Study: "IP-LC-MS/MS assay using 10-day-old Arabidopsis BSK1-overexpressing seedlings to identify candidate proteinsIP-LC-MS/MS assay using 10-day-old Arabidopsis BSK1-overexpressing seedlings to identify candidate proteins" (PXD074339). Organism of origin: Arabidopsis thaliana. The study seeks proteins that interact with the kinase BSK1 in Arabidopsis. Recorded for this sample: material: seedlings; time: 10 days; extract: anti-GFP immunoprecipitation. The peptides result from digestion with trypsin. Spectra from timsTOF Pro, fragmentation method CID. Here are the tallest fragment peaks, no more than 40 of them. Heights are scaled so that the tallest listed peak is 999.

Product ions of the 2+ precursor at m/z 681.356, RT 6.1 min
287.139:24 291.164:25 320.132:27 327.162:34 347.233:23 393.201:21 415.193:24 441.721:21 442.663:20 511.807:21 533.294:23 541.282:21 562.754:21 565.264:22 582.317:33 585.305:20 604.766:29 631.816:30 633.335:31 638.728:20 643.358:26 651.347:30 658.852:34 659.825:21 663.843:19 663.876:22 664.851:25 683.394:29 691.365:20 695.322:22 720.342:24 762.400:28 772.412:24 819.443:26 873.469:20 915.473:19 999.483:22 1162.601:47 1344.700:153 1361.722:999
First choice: AQSQK[Carbamidomethyl]ANETISK - 0.40
What each peak is: y(3) at 347.233, y(6) at 691.365, y(7) at 762.400, y(10) at 1162.601, b(3) at 287.139, b(4) at 415.193, b(7)^2 at 393.201